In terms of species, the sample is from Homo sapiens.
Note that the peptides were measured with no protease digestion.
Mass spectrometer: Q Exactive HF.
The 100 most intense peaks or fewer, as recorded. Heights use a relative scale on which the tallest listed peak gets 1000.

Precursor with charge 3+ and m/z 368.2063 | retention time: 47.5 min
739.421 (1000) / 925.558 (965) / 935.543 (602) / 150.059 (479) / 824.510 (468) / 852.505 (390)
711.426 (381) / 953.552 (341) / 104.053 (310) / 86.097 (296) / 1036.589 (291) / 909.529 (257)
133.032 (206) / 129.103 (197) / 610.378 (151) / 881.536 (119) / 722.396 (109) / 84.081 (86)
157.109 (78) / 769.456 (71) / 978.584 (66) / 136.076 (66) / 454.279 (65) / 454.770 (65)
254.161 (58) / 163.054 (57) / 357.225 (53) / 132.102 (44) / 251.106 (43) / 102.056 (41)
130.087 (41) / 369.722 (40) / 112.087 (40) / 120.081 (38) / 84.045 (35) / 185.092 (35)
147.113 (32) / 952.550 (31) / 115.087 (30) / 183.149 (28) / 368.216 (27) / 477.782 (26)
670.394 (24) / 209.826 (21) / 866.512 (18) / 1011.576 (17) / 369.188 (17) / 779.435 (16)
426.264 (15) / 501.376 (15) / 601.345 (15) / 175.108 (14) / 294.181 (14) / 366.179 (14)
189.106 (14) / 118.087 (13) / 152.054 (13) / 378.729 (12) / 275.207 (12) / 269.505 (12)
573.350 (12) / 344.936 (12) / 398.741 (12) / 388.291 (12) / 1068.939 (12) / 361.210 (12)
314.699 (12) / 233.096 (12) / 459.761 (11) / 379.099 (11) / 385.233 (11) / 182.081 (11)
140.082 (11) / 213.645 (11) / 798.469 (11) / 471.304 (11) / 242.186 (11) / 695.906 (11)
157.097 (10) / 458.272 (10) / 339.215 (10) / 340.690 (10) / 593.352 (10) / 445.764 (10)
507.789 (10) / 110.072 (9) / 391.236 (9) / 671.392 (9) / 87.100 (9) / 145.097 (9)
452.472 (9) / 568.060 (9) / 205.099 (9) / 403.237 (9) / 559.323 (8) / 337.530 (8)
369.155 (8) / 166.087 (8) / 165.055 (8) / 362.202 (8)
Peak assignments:
- imm. E-H2O, 84.05
- imm. L/I, 86.10
- imm. L/I isotope, 87.10
- imm. E, 102.06
- imm. M, 104.05
- imm. R-NH3, 112.09
- y1, 150.06
- y2-H2O, 233.10
- y2, 251.11
- b2, 254.16
- internal LSR-H2O, 339.22
- internal LSR, 357.23
- b6-H2O++, 361.21
- parent-H2O+++, 362.20
- b4, 454.28
- b5-NH3, 593.35
- b5, 610.38
- a6, 711.43
- b6-NH3, 722.40
- b6, 739.42
- a7, 824.51
- b7, 852.51
- a8, 925.56
- b8-H2O, 935.54
- b8, 953.55
Assignment: RPLSREITM
Certainty: secure
Mods: none
Chemical formula: C46H83N15O14S
Intensity explained: 70%
Organism: Homo sapiens
Measured neutral mass: 1101.597 Da
Order not shown by the fragments: R1-P2, L3-S4